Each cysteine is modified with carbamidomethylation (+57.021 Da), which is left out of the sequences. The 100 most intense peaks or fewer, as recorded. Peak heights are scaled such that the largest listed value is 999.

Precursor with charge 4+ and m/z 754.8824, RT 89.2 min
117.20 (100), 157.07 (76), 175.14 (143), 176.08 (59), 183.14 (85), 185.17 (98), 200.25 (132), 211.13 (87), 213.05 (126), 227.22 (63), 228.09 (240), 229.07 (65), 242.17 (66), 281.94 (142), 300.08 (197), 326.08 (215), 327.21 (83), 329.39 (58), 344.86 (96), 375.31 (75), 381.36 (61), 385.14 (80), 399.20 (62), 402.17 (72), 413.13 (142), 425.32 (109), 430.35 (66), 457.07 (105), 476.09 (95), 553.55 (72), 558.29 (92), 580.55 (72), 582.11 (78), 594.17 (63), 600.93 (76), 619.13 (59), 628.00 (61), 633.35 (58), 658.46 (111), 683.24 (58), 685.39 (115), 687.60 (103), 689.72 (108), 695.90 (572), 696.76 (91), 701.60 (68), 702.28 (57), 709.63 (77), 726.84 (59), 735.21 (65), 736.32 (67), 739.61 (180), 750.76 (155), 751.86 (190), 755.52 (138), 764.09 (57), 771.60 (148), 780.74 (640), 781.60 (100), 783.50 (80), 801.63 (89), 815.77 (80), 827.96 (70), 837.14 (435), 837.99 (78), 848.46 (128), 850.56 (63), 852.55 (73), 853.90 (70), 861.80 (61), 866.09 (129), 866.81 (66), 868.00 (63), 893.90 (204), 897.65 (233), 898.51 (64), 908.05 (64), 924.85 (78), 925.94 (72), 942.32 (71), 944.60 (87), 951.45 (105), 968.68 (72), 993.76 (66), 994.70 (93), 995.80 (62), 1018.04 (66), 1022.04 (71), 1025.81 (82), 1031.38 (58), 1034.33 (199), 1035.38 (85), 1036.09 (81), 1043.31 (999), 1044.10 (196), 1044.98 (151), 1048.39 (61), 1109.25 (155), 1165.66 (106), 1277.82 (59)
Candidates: {"VQFTPDLMPSDILGTEILDEDAERRR": "high, 99%"}
Elemental formula: C129H210N36O45S
Theoretical neutral mass: 3015.4971 Da
Explained intensity: 38%
Observed mass: 3015.500 Da
Residues whose order the peaks leave open: V1-Q2, D6-L7, T15-D21, A22-R25
Explained peaks: 175.14 is y1 | 687.60 is y5 | 751.86 is y12++ | 780.74 is y13++ | 837.14 is y14++ | 893.90 is y15++ | 951.45 is y16++ | 994.70 is y17++ | 1043.31 is y18++ | 695.90 is y18+++ | 739.61 is y19+++ | 815.77 is y21+++ | 228.09 is b2 | 375.31 is b3 | 476.09 is b4 | 211.13 is b2-NH3 | 200.25 is a2 | 750.76 is parent-H2O++++

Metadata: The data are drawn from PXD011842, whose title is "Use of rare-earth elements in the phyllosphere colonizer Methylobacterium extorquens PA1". The analysed material came from Methylorubrum extorquens PA1. Conditions of this sample: strain: PA1; material: bacterial cells. Enzyme used for proteolysis: trypsin. The measurements used Orbitrap Fusion as the mass spectrometer and HCD for fragmentation. Fragment tolerance: 0.5 m/z.